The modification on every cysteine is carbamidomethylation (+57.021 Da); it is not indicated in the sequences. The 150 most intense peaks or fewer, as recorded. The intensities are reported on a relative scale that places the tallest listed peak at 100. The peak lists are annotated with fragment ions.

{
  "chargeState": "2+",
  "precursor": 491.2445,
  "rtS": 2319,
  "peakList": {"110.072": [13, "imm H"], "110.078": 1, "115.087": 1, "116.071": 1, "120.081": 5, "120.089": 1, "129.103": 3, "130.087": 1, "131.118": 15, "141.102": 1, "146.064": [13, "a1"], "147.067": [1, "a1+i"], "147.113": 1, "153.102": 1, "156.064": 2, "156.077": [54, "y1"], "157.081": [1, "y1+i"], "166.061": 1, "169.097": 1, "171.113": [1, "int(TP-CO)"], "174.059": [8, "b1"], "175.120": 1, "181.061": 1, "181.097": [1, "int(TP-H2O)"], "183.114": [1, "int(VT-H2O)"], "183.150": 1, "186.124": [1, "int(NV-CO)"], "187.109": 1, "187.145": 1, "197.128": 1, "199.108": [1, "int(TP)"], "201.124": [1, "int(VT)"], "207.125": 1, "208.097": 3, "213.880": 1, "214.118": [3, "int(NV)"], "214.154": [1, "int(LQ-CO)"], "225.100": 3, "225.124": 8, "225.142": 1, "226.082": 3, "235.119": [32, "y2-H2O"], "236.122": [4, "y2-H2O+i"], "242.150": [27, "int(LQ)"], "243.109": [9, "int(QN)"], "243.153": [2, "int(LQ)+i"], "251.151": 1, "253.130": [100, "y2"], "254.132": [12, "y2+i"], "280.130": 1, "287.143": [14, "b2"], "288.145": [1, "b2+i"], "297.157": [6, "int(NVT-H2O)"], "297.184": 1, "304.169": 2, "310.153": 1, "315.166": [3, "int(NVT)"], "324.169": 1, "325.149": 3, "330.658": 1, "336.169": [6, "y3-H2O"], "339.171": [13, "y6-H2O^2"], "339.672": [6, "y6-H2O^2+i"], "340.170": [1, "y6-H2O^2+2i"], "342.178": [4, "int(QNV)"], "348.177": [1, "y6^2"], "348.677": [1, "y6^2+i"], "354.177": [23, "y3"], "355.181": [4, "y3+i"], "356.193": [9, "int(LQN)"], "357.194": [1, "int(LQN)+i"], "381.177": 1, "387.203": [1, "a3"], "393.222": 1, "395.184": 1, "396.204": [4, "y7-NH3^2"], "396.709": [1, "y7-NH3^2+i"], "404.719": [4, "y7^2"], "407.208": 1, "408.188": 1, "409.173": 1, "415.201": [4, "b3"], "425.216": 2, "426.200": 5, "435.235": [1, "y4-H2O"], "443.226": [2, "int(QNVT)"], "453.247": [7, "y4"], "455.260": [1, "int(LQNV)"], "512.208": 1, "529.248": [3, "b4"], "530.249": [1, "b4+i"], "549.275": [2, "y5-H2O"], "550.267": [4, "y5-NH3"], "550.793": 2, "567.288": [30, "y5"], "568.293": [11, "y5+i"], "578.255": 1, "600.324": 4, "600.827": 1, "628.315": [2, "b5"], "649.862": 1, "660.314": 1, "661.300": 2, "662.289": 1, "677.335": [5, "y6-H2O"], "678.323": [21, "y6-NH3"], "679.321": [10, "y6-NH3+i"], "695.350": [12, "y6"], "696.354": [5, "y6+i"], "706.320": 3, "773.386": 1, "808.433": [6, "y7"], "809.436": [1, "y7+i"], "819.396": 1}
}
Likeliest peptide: (+42.01)-MLQNVTPH
Posterior probability: 99%
Elemental formula: C42H68N12O13S
Calculated monoisotopic mass: 980.4750 Da
Error: -0.5 ppm
Backbone bonds with an ion: 7 of 7
Source protein: Bromodomain-containing protein 2 (BRD2, P25440)

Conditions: The sample is from Homo sapiens. Fragmentation was carried out by HCD.